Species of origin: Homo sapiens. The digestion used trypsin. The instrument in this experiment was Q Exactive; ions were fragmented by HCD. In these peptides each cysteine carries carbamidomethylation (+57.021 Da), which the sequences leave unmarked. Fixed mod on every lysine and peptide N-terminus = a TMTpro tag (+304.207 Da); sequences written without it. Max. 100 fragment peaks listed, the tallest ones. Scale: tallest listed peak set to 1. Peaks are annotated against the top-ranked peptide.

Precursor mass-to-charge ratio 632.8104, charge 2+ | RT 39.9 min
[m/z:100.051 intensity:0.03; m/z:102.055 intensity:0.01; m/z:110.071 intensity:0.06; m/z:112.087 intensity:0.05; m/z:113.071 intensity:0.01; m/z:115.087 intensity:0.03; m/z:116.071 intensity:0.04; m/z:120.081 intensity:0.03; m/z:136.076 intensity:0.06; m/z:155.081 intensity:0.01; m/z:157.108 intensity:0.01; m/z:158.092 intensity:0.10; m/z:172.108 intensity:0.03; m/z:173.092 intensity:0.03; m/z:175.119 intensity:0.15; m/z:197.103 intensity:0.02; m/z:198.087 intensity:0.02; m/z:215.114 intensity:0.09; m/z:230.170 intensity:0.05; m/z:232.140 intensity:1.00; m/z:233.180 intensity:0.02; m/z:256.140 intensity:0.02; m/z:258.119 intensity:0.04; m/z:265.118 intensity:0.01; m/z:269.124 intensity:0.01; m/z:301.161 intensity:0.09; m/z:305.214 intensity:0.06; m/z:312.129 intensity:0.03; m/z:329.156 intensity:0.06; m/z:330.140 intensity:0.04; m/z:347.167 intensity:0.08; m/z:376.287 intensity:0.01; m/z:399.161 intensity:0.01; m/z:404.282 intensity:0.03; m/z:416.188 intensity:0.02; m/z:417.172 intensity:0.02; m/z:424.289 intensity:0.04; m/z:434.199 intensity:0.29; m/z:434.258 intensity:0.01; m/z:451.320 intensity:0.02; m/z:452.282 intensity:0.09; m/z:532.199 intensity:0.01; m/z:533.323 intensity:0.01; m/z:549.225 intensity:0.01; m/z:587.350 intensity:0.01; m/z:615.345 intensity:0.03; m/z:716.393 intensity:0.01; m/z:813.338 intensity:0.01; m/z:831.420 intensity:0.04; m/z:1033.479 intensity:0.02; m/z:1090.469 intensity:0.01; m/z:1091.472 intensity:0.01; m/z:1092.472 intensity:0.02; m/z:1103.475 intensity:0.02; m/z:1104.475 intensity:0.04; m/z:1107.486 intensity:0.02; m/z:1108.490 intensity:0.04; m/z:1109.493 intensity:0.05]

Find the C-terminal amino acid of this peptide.
Arginine, R.

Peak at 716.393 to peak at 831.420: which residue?
Here the gap is 115.027, a match for aspartate (D) with its residue mass of 115.027.

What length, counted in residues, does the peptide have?
Its length is 8 residues.

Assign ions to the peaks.
y1 175.119; y2 232.140; y3 347.167; y4 434.199; y5 549.225; y7 813.338; b1 452.282; b2 615.345; b3 716.393; b4 831.420; b6 1033.479; y1-H2O 157.108; y1-NH3 158.092; y2-NH3 215.114; y3-H2O 329.156; y3-NH3 330.140; y4-H2O 416.188; y4-NH3 417.172; y5-NH3 532.199; a1 424.289; a2 587.350; internal YT 265.118; imm. R-NH3 112.087; imm. F 120.081; imm. Y 136.076; cleaved tag 305.214

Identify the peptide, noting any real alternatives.
FYTDSN[Deamidated]GR
Conf.: 99%

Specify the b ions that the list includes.
b1, b2, b3, b4 and b6.

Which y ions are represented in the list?
y1, y2, y3, y4, y5 and y7.

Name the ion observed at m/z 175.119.
Identity of m/z 175.119: y1 - the last residue (R), charge 1+.